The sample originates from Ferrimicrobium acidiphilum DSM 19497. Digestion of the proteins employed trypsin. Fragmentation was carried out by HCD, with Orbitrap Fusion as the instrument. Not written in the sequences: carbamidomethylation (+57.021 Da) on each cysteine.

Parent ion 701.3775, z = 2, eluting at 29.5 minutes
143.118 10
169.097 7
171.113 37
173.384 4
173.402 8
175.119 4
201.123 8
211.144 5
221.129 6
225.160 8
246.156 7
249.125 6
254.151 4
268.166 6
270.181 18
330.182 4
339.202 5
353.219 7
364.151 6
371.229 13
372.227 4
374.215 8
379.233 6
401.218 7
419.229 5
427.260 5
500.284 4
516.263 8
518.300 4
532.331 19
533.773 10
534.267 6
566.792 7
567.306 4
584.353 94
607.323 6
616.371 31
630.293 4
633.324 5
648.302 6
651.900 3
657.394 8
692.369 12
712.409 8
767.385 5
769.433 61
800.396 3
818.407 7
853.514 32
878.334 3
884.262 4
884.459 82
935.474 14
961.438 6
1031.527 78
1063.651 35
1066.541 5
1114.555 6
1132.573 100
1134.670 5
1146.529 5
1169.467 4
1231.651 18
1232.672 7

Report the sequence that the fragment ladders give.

The precursor m/z of 701.3775 at charge 2+ translates to a neutral mass of 1400.740 Da.

Take water plus a proton (19.018) as the start and read the y series from the C-terminus:
y1 175.119: +156.101 = R
y2 246.156: +71.037 = A
y3 374.215: +128.059 = Q
y5 584.353: +210.138 = a gap that may be L/I + P (this step gives no order)
y6 712.409: +128.056 = Q
y7 769.433: +57.024 = G
y8 884.459: +115.026 = D
y9 1031.527: +147.068 = F
y10 1132.573: +101.046 = T
y11 1231.651: +99.078 = V
Gap between the last y ion and the whole peptide (MH+): 170.10 = a gap that may be A + V, or G + L/I (this step gives no order)

b series from the N-terminal end, starting value H+ (1.007):
b2 171.113: +170.106 = a gap that may be A + V, or G + L/I (this step gives no order)
b3 270.181: +99.068 = V
b4 371.229: +101.048 = T
b5 518.300: +147.071 = F
b6 633.324: +115.024 = D
b8 818.407: +185.083 = a gap that may be A + N, or G + Q (this step gives no order)

From these steps alone: [170.106]VTFDGQ[210.138]QAR.

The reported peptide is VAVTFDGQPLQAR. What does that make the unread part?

The gap of 170.106 is VA, calculated 170.106.
The gap of 210.138 is PL, calculated 210.137.
The whole peptide comes to 1400.741 Da, against 1400.740 measured.

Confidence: 99%
Ions assigned:
143.118 → a2
171.113 → b2
175.119 → y1
201.123 → int. VT
211.144 → int. PL
221.129 → int. TF-CO
246.156 → y2
249.125 → int. TF
270.181 → b3
339.202 → int. QPL
353.219 → b4-H2O
364.151 → int. TFD
371.229 → b4
374.215 → y3
419.229 → int. AVTF
500.284 → b5-H2O
516.263 → y9^2+
518.300 → b5
566.792 → y10^2+
584.353 → y5
607.323 → y11-H2O^2+
633.324 → b6
692.369 → prec-H2O^2+
712.409 → y6
769.433 → y7
800.396 → b8-H2O
818.407 → b8
884.459 → y8
1031.527 → y9
1132.573 → y10
1231.651 → y11